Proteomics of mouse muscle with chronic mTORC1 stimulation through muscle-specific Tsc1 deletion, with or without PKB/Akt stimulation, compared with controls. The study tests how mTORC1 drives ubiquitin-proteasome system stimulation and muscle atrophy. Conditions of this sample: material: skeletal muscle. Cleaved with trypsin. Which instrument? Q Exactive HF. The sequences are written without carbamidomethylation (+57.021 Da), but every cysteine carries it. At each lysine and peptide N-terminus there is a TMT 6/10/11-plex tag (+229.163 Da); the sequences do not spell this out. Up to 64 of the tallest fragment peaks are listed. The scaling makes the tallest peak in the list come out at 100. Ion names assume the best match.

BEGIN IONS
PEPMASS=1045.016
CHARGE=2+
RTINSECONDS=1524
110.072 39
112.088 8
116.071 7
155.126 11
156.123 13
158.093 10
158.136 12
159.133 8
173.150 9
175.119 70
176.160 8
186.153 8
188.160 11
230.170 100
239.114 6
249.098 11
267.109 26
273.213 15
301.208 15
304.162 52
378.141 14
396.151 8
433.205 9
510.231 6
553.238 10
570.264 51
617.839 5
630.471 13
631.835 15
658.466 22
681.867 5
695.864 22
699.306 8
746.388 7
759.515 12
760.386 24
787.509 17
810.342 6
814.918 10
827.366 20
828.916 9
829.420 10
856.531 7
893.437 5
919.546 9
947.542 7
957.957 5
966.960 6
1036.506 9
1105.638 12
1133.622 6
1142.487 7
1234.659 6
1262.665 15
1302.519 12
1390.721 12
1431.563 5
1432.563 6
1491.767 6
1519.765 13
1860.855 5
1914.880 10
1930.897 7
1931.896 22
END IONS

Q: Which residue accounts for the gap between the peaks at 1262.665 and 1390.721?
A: The gap amounts to 128.056; the matching residue is glutamine (Q) at residue mass 128.059.

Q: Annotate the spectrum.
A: 230.17 = whole tag; 175.12 = y1; 304.16 = y2; 570.26 = y4; 110.07 = immonium H; 267.11 = internal-EH; 760.39 = b8++; 658.47 = b2; 695.86 = b7++; 827.37 = y6; 787.51 = b3; 301.21 = b1; 1262.67 = b6; 631.84 = b6++; 273.21 = a1; 378.14 = internal-EHE-H2O; 630.47 = a2; 1519.77 = b8; 1390.72 = b7; 1302.52 = y9; 759.52 = a3; 249.10 = internal-EH-H2O; 158.09 = y1-NH3; 829.42 = b9++ iso1; 553.24 = y4-NH3; 919.55 = a4; 1036.51 = parent-NH3++; 433.21 = y3; 828.92 = b9++; 112.09 = immonium R-NH3; 396.15 = internal-EHE; 699.31 = y5; 1142.49 = y8; 947.54 = b4; 239.11 = internal-EH-CO; 1133.62 = b5; 1234.66 = a6; 810.34 = y6-NH3; 1491.77 = a8; 1432.56 = y10 iso1; 957.96 = b11++; 893.44 = b10++; 1431.56 = y10

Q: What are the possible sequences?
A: AKECWEQEHEER
Probability: 99%

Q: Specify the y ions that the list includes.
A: y1, y2, y3, y4, y5, y6, y8, y9 and y10.